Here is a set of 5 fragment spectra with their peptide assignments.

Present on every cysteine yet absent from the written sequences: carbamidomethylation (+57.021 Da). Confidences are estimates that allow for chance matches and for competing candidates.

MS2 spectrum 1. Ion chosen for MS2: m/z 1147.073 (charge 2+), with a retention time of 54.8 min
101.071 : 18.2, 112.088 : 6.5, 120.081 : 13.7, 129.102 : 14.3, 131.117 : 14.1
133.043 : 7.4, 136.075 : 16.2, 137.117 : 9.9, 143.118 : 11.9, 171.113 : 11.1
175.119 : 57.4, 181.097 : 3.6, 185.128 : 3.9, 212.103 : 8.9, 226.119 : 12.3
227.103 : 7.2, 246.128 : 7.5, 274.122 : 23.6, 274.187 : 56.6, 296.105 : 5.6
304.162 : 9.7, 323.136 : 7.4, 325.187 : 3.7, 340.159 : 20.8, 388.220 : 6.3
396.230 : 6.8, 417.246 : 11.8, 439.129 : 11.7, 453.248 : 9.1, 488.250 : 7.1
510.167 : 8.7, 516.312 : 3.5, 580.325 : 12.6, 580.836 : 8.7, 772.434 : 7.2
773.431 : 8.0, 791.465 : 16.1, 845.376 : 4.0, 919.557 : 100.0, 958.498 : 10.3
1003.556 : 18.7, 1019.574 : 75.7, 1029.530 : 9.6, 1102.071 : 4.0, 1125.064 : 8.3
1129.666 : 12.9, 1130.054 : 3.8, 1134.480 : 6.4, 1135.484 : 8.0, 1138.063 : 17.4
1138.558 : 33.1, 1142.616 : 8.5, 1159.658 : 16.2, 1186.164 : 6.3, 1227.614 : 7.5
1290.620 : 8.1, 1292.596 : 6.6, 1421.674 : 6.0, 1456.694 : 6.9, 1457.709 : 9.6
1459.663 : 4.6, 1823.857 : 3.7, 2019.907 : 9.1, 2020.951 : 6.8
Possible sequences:
1) NPQITCTGFDRPNLYLEVR: 90%
Mods: only the fixed ones; Molecular formula: C100H157N29O31S; Share of listed intensity explained: 41%; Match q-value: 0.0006
Matched peaks:
101.071 : 18.2 Q immonium, 112.088 : 6.5 R-17 immonium, 120.081 : 13.7 F immonium, 129.102 : 14.3 none, 131.117 : 14.1 none
133.043 : 7.4 C(cam) immonium, 136.075 : 16.2 Y immonium, 137.117 : 9.9 none, 143.118 : 11.9 none, 171.113 : 11.1 none
175.119 : 57.4 y1, 181.097 : 3.6 none, 185.128 : 3.9 none, 212.103 : 8.9 b2, 226.119 : 12.3 none
227.103 : 7.2 none, 246.128 : 7.5 none, 274.122 : 23.6 none, 274.187 : 56.6 y2, 296.105 : 5.6 none
304.162 : 9.7 none, 323.136 : 7.4 b3-17, 325.187 : 3.7 internal-PNL, 340.159 : 20.8 b3, 388.220 : 6.3 none
396.230 : 6.8 none, 417.246 : 11.8 none, 439.129 : 11.7 none, 453.248 : 9.1 b4, 488.250 : 7.1 internal-PNLY
510.167 : 8.7 none, 516.312 : 3.5 y4, 580.325 : 12.6 y9^2, 580.836 : 8.7 none, 772.434 : 7.2 none
773.431 : 8.0 none, 791.465 : 16.1 none, 845.376 : 4.0 none, 919.557 : 100.0 none, 958.498 : 10.3 none
1003.556 : 18.7 y8, 1019.574 : 75.7 none, 1029.530 : 9.6 none, 1102.071 : 4.0 none, 1125.064 : 8.3 none
1129.666 : 12.9 none, 1130.054 : 3.8 none, 1134.480 : 6.4 b10, 1135.484 : 8.0 b10 M+1, 1138.063 : 17.4 precursor-18^2
1138.558 : 33.1 precursor-17^2, 1142.616 : 8.5 y9-17, 1159.658 : 16.2 y9, 1186.164 : 6.3 none, 1227.614 : 7.5 none
1290.620 : 8.1 none, 1292.596 : 6.6 none, 1421.674 : 6.0 none, 1456.694 : 6.9 none, 1457.709 : 9.6 none
1459.663 : 4.6 none, 1823.857 : 3.7 y15-17, 2019.907 : 9.1 none, 2020.951 : 6.8 none

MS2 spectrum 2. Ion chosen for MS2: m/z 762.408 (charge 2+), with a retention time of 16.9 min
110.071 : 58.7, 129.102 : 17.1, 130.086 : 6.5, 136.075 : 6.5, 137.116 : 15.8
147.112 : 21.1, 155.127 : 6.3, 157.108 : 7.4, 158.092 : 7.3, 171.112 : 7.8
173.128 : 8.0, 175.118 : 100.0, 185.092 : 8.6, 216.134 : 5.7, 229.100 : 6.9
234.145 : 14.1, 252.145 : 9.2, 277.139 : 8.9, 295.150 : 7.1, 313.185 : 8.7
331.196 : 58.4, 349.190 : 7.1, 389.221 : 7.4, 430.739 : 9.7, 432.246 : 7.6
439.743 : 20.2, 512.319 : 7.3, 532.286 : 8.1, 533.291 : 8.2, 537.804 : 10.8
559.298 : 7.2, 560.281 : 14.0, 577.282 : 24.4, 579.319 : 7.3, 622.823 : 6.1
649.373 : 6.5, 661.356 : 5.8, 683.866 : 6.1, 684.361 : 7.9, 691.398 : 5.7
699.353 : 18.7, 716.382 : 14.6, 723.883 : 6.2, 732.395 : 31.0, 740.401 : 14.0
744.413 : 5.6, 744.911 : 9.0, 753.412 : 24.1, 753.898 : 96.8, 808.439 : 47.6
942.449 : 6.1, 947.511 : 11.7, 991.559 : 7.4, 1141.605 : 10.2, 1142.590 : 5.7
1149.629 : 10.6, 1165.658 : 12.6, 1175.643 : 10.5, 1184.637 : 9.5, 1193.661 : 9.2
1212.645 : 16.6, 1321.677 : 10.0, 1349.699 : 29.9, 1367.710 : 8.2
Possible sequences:
1) [-17.0265]-QPTLHRPSIQAHR: 90%
Mods: cyclisation to pyroglutamate on the N-terminus; Molecular formula: C66H106N24O18; Share of listed intensity explained: 49%; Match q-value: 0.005
Matched peaks:
110.071 : 58.7 H immonium, 129.102 : 17.1 none, 130.086 : 6.5 none, 136.075 : 6.5 none, 137.116 : 15.8 none
147.112 : 21.1 none, 155.127 : 6.3 none, 157.108 : 7.4 y1-18, 158.092 : 7.3 y1-17, 171.112 : 7.8 none
173.128 : 8.0 none, 175.118 : 100.0 y1, 185.092 : 8.6 internal-PS, 216.134 : 5.7 none, 229.100 : 6.9 none
234.145 : 14.1 none, 252.145 : 9.2 none, 277.139 : 8.9 none, 295.150 : 7.1 y2-17, 313.185 : 8.7 internal-IQA
331.196 : 58.4 none, 349.190 : 7.1 none, 389.221 : 7.4 none, 430.739 : 9.7 none, 432.246 : 7.6 none
439.743 : 20.2 none, 512.319 : 7.3 none, 532.286 : 8.1 a5, 533.291 : 8.2 none, 537.804 : 10.8 none
559.298 : 7.2 none, 560.281 : 14.0 b5, 577.282 : 24.4 none, 579.319 : 7.3 none, 622.823 : 6.1 none
649.373 : 6.5 none, 661.356 : 5.8 none, 683.866 : 6.1 none, 684.361 : 7.9 none, 691.398 : 5.7 none
699.353 : 18.7 b6-17, 716.382 : 14.6 b6, 723.883 : 6.2 none, 732.395 : 31.0 none, 740.401 : 14.0 none
744.413 : 5.6 none, 744.911 : 9.0 none, 753.412 : 24.1 precursor-18^2, 753.898 : 96.8 precursor-17^2, 808.439 : 47.6 y7
942.449 : 6.1 none, 947.511 : 11.7 y8-17, 991.559 : 7.4 none, 1141.605 : 10.2 b10, 1142.590 : 5.7 none
1149.629 : 10.6 none, 1165.658 : 12.6 none, 1175.643 : 10.5 none, 1184.637 : 9.5 none, 1193.661 : 9.2 none
1212.645 : 16.6 b11, 1321.677 : 10.0 none, 1349.699 : 29.9 b12, 1367.710 : 8.2 none

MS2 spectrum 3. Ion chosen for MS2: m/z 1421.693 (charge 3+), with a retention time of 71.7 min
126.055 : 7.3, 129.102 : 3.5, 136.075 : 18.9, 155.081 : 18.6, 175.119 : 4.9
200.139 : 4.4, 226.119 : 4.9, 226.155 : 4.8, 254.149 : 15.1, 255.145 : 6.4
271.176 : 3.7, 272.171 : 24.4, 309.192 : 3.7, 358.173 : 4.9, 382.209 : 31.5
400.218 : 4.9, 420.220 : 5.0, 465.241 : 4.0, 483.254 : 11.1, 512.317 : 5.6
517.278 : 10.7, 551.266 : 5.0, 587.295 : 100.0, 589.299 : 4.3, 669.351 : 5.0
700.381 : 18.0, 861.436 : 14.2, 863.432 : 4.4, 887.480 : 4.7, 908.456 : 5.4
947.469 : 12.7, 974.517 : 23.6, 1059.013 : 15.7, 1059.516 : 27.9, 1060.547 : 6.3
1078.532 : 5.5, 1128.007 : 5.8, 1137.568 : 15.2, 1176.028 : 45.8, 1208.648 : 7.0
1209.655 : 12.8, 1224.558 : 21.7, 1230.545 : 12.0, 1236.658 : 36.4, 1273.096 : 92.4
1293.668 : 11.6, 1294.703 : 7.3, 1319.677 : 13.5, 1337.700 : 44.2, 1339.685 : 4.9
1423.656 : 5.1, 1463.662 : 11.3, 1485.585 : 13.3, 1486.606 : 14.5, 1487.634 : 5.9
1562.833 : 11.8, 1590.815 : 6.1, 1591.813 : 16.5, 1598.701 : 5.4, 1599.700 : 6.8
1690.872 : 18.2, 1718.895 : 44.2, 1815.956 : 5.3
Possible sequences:
1) RLLEGYEIYVTPGVQPPPPQMGEIISCCGGTYLPSMPR: 90%
Mods: only the fixed ones; Molecular formula: C189H296N48O56S4; Share of listed intensity explained: 70%; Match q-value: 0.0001
Matched peaks:
126.055 : 7.3 none, 129.102 : 3.5 none, 136.075 : 18.9 Y immonium, 155.081 : 18.6 internal-PG, 175.119 : 4.9 y1
200.139 : 4.4 none, 226.119 : 4.9 internal-QP, 226.155 : 4.8 none, 254.149 : 15.1 internal-PGV, 255.145 : 6.4 y2-17
271.176 : 3.7 none, 272.171 : 24.4 y2, 309.192 : 3.7 none, 358.173 : 4.9 none, 382.209 : 31.5 internal-PGVQ
400.218 : 4.9 none, 420.220 : 5.0 internal-QPPP, 465.241 : 4.0 none, 483.254 : 11.1 none, 512.317 : 5.6 b4
517.278 : 10.7 internal-PPPPQ, 551.266 : 5.0 internal-PPPQM, 587.295 : 100.0 y5, 589.299 : 4.3 none, 669.351 : 5.0 b11^2
700.381 : 18.0 y6, 861.436 : 14.2 b7, 863.432 : 4.4 y7, 887.480 : 4.7 none, 908.456 : 5.4 none
947.469 : 12.7 y8-17, 974.517 : 23.6 b8, 1059.013 : 15.7 none, 1059.516 : 27.9 none, 1060.547 : 6.3 none
1078.532 : 5.5 y10, 1128.007 : 5.8 none, 1137.568 : 15.2 none, 1176.028 : 45.8 y21^2, 1208.648 : 7.0 none
1209.655 : 12.8 none, 1224.558 : 21.7 y22^2, 1230.545 : 12.0 none, 1236.658 : 36.4 b10, 1273.096 : 92.4 y23^2
1293.668 : 11.6 none, 1294.703 : 7.3 none, 1319.677 : 13.5 b11-18, 1337.700 : 44.2 b11, 1339.685 : 4.9 none
1423.656 : 5.1 none, 1463.662 : 11.3 y27^2, 1485.585 : 13.3 none, 1486.606 : 14.5 none, 1487.634 : 5.9 none
1562.833 : 11.8 none, 1590.815 : 6.1 none, 1591.813 : 16.5 none, 1598.701 : 5.4 y14, 1599.700 : 6.8 y14 M+1
1690.872 : 18.2 none, 1718.895 : 44.2 b15, 1815.956 : 5.3 b16

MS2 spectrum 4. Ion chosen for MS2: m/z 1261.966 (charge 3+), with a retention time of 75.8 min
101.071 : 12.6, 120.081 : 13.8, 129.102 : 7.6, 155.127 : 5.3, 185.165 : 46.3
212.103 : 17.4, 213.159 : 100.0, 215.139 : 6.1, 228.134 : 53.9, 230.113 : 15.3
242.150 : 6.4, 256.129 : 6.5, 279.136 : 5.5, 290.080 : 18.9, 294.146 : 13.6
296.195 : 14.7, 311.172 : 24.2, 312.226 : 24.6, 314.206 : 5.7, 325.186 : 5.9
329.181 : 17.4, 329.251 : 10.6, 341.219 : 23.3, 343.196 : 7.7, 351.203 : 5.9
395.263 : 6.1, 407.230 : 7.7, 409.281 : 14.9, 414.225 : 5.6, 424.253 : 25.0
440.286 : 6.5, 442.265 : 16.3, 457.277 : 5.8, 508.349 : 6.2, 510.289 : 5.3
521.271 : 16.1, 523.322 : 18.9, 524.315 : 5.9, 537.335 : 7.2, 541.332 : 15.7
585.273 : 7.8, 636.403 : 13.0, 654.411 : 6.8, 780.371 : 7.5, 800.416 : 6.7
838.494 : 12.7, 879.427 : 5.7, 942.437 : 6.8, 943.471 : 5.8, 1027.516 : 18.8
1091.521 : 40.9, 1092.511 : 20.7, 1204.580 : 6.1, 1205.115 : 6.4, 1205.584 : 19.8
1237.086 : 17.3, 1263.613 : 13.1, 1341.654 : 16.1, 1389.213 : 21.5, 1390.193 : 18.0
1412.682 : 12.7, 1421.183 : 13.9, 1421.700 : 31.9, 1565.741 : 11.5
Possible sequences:
1) VLVQTLCEPASIGFNIGDVQVMAHLPDVCVNLM[+15.9949]K: 90%
Mods: oxidation on M33; Molecular formula: C165H271N43O50S4; Share of listed intensity explained: 70%; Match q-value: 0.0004
Matched peaks:
101.071 : 12.6 Q immonium, 120.081 : 13.8 F immonium, 129.102 : 7.6 y1-18, 155.127 : 5.3 none, 185.165 : 46.3 a2
212.103 : 17.4 internal-QT-18, 213.159 : 100.0 b2, 215.139 : 6.1 internal-TL, 228.134 : 53.9 internal-VQ, 230.113 : 15.3 internal-QT
242.150 : 6.4 none, 256.129 : 6.5 internal-PAS, 279.136 : 5.5 none, 290.080 : 18.9 internal-CE, 294.146 : 13.6 y2
296.195 : 14.7 none, 311.172 : 24.2 internal-VQT-18, 312.226 : 24.6 b3, 314.206 : 5.7 none, 325.186 : 5.9 internal-QTL-18
329.181 : 17.4 internal-VQT, 329.251 : 10.6 none, 341.219 : 23.3 internal-LVQ, 343.196 : 7.7 internal-QTL, 351.203 : 5.9 none
395.263 : 6.1 none, 407.230 : 7.7 y3, 409.281 : 14.9 none, 414.225 : 5.6 none, 424.253 : 25.0 none
440.286 : 6.5 b4, 442.265 : 16.3 internal-LVQT, 457.277 : 5.8 y4-64, 508.349 : 6.2 none, 510.289 : 5.3 none
521.271 : 16.1 y4, 523.322 : 18.9 b5-18, 524.315 : 5.9 b5-17, 537.335 : 7.2 none, 541.332 : 15.7 b5
585.273 : 7.8 none, 636.403 : 13.0 b6-18, 654.411 : 6.8 b6, 780.371 : 7.5 y6, 800.416 : 6.7 none
838.494 : 12.7 none, 879.427 : 5.7 y7, 942.437 : 6.8 none, 943.471 : 5.8 b8, 1027.516 : 18.8 y9-64
1091.521 : 40.9 y9, 1092.511 : 20.7 none, 1204.580 : 6.1 y10, 1205.115 : 6.4 none, 1205.584 : 19.8 none
1237.086 : 17.3 y22^2, 1263.613 : 13.1 none, 1341.654 : 16.1 y11, 1389.213 : 21.5 none, 1390.193 : 18.0 none
1412.682 : 12.7 y12, 1421.183 : 13.9 y26^2, 1421.700 : 31.9 none, 1565.741 : 11.5 y28^2

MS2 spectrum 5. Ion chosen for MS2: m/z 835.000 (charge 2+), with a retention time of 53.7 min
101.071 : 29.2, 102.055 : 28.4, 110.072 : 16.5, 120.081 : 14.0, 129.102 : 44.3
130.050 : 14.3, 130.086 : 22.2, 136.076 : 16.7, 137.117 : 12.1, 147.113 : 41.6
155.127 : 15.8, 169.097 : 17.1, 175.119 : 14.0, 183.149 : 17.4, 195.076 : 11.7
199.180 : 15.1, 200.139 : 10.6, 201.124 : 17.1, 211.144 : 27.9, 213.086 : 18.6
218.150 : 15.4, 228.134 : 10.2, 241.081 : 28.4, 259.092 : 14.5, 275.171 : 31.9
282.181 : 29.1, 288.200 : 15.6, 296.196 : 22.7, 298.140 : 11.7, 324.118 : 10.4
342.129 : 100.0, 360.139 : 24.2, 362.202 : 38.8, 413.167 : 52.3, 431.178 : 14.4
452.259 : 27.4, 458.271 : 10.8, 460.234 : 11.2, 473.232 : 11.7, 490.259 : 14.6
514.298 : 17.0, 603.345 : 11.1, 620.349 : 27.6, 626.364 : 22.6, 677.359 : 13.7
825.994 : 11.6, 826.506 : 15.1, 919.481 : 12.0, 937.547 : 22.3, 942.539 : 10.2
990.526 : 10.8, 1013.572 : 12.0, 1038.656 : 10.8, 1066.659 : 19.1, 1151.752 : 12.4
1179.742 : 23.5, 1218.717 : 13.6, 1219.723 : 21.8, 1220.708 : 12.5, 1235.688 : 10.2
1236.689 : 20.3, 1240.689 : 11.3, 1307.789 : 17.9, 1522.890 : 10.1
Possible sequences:
1) LSLVIRSPSLLQSGAK: 90%
Mods: none; Molecular formula: C74H133N21O22; Share of listed intensity explained: 33%; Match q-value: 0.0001
Matched peaks:
101.071 : 29.2 Q immonium, 102.055 : 28.4 none, 110.072 : 16.5 none, 120.081 : 14.0 none, 129.102 : 44.3 y1-18
130.050 : 14.3 none, 130.086 : 22.2 y1-17, 136.076 : 16.7 none, 137.117 : 12.1 none, 147.113 : 41.6 y1
155.127 : 15.8 none, 169.097 : 17.1 none, 175.119 : 14.0 none, 183.149 : 17.4 none, 195.076 : 11.7 none
199.180 : 15.1 none, 200.139 : 10.6 y2-18, 201.124 : 17.1 b2, 211.144 : 27.9 none, 213.086 : 18.6 none
218.150 : 15.4 y2, 228.134 : 10.2 none, 241.081 : 28.4 none, 259.092 : 14.5 none, 275.171 : 31.9 y3
282.181 : 29.1 none, 288.200 : 15.6 none, 296.196 : 22.7 b3-18, 298.140 : 11.7 none, 324.118 : 10.4 none
342.129 : 100.0 none, 360.139 : 24.2 none, 362.202 : 38.8 y4, 413.167 : 52.3 none, 431.178 : 14.4 none
452.259 : 27.4 none, 458.271 : 10.8 none, 460.234 : 11.2 none, 473.232 : 11.7 y5-17, 490.259 : 14.6 y5
514.298 : 17.0 none, 603.345 : 11.1 y6, 620.349 : 27.6 y12-17^2, 626.364 : 22.6 none, 677.359 : 13.7 none
825.994 : 11.6 precursor-18^2, 826.506 : 15.1 none, 919.481 : 12.0 none, 937.547 : 22.3 none, 942.539 : 10.2 none
990.526 : 10.8 none, 1013.572 : 12.0 none, 1038.656 : 10.8 none, 1066.659 : 19.1 b10, 1151.752 : 12.4 a11
1179.742 : 23.5 b11, 1218.717 : 13.6 none, 1219.723 : 21.8 none, 1220.708 : 12.5 none, 1235.688 : 10.2 none
1236.689 : 20.3 none, 1240.689 : 11.3 none, 1307.789 : 17.9 none, 1522.890 : 10.1 b15

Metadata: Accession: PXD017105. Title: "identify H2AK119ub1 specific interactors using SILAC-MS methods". This sample is of Homo sapiens origin. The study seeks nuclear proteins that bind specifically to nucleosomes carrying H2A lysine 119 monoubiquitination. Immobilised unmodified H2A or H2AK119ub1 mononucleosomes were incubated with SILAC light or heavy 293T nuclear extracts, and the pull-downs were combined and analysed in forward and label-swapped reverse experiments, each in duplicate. Experimental condition: strain: HEK293T; material: nuclear extract pull-down; extract: mononucleosome pull-down, in-gel digest; bait: H2AK119ub1 mononucleosome and unmodified H2A mononucleosome mixed. The protease used was trypsin. Mass spectrometer: Q Exactive. Fragmentation method: HCD.